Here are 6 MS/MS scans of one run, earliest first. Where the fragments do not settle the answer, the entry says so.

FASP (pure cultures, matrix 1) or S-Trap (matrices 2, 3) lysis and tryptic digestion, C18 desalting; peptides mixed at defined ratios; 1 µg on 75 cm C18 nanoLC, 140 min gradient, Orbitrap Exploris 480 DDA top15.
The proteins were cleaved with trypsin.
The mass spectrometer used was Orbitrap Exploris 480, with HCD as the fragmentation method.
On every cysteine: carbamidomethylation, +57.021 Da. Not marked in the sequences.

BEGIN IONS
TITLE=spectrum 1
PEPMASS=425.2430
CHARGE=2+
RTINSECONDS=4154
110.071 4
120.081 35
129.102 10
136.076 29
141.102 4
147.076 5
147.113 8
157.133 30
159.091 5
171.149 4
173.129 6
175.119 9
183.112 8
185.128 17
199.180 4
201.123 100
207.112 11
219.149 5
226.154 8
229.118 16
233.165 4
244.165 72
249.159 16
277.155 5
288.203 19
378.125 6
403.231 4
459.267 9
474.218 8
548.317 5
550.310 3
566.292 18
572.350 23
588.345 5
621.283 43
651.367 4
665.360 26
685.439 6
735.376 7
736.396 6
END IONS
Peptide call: ALVYDLR (confidence 0.90)
Chemical formula: C39H64N10O11 | Error: -4.9 ppm | Precursor neutral mass: 848.471 Da
Marked peaks: 157.133 -> a2; 136.076 -> Y immonium; 665.360 -> y5; 288.203 -> y2; 566.292 -> y4; 185.128 -> b2; 175.119 -> y1; 403.231 -> y3

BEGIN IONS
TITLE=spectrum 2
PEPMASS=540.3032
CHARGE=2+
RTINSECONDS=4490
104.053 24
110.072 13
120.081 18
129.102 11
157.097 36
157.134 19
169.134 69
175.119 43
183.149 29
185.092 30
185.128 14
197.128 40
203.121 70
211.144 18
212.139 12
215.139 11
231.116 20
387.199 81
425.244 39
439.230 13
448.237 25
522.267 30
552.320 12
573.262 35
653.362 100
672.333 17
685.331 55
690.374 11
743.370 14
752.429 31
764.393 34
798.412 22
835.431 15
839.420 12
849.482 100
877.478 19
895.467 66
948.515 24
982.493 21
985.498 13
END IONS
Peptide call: MVPVTIYTR (confidence 0.90)
Chemical formula: C49H82N12O13S | Error: +6.8 ppm | Precursor neutral mass: 1078.592 Da
Marked peaks: 849.482 -> y7; 653.362 -> y5; 203.121 -> a2; 175.119 -> y1; 425.244 -> y7(2+); 752.429 -> y6; 104.053 -> M immonium; 231.116 -> b2; 439.230 -> y3
Likely co-fragmented peptide: IAAEHLELAVADPDR, 3+, precursor 540.62. Ions: 185.128 -> b2; 387.199 -> y3; 522.267 -> b5; 573.262 -> y5; 672.333 -> y6; 743.370 -> y7; 764.393 -> b7; 877.478 -> b8; 948.515 -> b9; 985.498 -> y9

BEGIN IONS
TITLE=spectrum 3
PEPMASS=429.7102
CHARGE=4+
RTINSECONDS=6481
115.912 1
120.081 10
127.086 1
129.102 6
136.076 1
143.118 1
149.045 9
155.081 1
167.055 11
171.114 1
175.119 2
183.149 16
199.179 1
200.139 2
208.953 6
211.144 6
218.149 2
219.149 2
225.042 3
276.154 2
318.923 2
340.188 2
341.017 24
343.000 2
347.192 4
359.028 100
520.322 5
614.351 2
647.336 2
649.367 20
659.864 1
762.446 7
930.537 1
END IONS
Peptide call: no peptide assigned
Precursor neutral mass: 1714.812 Da

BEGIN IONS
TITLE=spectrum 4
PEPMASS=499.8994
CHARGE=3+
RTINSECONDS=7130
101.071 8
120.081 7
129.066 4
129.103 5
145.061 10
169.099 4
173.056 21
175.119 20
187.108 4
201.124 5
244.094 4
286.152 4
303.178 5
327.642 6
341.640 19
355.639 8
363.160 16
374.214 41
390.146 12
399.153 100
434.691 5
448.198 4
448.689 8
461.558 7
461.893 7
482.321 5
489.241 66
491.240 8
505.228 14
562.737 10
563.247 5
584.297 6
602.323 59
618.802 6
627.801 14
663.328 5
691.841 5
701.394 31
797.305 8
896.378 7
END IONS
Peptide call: no peptide assigned
Precursor neutral mass: 1496.676 Da

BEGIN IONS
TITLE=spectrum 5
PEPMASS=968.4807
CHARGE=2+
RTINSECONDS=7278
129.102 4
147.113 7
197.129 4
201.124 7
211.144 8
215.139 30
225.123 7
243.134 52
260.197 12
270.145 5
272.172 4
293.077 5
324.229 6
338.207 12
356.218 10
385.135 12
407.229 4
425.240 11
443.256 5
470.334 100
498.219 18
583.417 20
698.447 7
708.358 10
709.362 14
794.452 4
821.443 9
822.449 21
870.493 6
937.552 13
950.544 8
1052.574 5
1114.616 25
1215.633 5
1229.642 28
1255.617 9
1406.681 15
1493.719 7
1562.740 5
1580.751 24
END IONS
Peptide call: EIISYSLSERSVMEHR (confidence 0.60)
Precursor neutral mass: 1934.947 Da
Marked peaks: 243.134 -> b2; 215.139 -> a2; 1580.751 -> y13; 338.207 -> b3-H2O; 425.240 -> b4-H2O; 356.218 -> b3; 1493.719 -> y12; 225.123 -> b2-H2O; 1562.740 -> y13-H2O

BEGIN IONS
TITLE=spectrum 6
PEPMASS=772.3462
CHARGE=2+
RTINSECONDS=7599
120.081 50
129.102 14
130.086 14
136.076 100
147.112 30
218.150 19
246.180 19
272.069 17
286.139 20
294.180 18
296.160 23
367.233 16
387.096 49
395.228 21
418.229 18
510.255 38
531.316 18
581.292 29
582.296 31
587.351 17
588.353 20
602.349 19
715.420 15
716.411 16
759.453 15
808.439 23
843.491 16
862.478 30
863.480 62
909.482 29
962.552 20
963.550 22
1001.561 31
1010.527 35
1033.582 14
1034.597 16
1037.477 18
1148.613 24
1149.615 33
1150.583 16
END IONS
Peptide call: no reliable match
Precursor neutral mass: 1542.678 Da
Part of the spectrum fits: VGYDMNPFLLYGTAGLAIGDVK, 3+, precursor 772.06. Ions: 147.112 -> y1; 246.180 -> y2; 418.229 -> y4; 531.316 -> y5; 602.349 -> y6; 843.491 -> y9; 1001.561 -> y11; 1037.477 -> b9